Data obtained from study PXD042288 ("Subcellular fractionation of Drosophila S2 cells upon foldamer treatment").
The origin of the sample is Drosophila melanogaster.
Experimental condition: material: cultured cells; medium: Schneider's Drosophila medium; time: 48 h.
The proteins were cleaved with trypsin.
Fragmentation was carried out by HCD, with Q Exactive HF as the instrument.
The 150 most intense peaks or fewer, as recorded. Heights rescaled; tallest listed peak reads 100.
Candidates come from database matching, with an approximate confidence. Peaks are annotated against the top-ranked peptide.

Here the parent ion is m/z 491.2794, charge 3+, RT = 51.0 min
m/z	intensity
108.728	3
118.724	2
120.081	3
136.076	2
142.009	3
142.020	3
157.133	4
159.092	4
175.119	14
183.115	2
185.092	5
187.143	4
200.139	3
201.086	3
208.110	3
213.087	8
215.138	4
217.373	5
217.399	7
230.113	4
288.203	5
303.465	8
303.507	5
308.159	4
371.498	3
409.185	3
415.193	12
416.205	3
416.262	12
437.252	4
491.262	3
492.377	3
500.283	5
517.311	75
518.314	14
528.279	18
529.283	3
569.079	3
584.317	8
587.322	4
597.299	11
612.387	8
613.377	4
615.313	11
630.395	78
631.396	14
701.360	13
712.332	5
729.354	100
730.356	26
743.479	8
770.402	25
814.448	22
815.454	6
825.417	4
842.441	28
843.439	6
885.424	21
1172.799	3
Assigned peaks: 175.119 [y1 +R], 288.203 [y2 +L], 416.262 [y3 +Q], 517.311 [y4 +T], 630.395 [y5 +L], 743.479 [y6 +I], 415.193 [b3 +REE], 528.279 [b4 +L], 615.313 [b5 +S], 308.159 [b5^2], 729.354 [b6 +N], 842.441 [b7 +I], 500.283 [y4-NH3], 612.387 [y5-H2O], 597.299 [b5-H2O], 712.332 [b6-NH3], 825.417 [b7-NH3], 701.360 [a6], 814.448 [a7], 187.143 [int LT-CO], 215.138 [int LT], 230.113 [int TQ], 518.314 [y4 isotope], 529.283 [b4 isotope], 631.396 [y5 isotope], 730.356 [b6 isotope], 815.454 [a7 isotope], 843.439 [b7 isotope]
Sequence: REELSNILTQLR
Match probability: 0.99
Formula: C62H110N20O21 | Theoretical neutral mass: 1470.8154 Da | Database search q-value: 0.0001 | Taxon: Drosophila melanogaster | Residues whose order the peaks leave open: R1-E3